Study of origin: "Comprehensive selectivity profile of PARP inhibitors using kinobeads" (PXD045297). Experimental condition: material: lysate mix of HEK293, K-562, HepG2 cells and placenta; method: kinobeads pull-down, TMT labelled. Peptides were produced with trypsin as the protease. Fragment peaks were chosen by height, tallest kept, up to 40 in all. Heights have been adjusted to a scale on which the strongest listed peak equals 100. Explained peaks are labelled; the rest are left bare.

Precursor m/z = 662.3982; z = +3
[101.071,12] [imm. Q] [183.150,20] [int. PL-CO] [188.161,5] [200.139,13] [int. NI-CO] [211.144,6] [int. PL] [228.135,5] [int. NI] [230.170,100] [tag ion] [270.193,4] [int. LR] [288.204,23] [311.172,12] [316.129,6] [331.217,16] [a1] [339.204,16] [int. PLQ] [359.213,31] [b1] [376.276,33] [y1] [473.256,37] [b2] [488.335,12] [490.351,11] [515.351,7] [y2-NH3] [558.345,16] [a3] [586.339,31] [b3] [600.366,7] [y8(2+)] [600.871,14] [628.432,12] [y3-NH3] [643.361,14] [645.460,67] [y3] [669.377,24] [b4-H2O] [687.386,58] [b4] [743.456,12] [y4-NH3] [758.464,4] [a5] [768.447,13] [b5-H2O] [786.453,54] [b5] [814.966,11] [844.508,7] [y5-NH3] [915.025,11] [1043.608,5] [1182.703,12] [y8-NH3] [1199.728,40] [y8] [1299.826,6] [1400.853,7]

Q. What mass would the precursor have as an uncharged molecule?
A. 1984.173 Da, the result of (m/z minus 1.00728) times 3.

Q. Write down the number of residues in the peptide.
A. 13 residues in total.

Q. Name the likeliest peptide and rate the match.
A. (tmt)-ENITVPLQTDLRK(tmt) (confidence 0.99)

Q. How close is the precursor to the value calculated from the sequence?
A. Theory gives m/z 662.3980; the error is then +0.3 ppm.

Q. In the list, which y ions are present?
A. y1, y3 and y8.

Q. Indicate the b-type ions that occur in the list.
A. b1, b2, b3, b4 and b5.

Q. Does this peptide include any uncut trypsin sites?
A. The chain stayed uncut after R12, which makes 1.